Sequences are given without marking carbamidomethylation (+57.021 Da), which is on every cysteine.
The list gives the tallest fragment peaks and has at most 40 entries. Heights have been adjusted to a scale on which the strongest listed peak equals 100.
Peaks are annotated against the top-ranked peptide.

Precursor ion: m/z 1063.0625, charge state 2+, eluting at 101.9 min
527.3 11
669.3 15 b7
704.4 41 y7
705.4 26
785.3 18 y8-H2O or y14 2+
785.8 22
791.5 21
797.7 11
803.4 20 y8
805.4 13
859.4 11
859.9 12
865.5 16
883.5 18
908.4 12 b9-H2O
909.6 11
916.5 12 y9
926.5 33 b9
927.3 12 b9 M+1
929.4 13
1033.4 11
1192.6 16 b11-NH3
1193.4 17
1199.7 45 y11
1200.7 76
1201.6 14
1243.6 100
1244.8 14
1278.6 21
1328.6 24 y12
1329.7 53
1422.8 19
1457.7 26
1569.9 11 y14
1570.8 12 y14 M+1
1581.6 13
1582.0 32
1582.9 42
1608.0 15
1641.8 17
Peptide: LTAAQALQEPWIVGQGTDVK [very likely, 90%]
Modified residues: none
Explained intensity: 29%
Cleavages seen: 7 of 19
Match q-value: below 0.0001
Source protein: Protein kinase domain-containing protein (AB1Y20_006293, A0AB34J465)
Organism: Prymnesium parvum
Residues whose order the peaks leave open: L1-A6, P10-W11, G14-K20

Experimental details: The analysed material came from Prymnesium parvum. Experimental condition: strain: 12B1; material: lyophilized cell pellet; extract: tryptic peptides (urea/SDS lysate). The enzyme used for digestion was trypsin. The spectra come from Orbitrap Fusion, and fragmentation was by CID. Expect fragment mass errors of up to 0.5 m/z.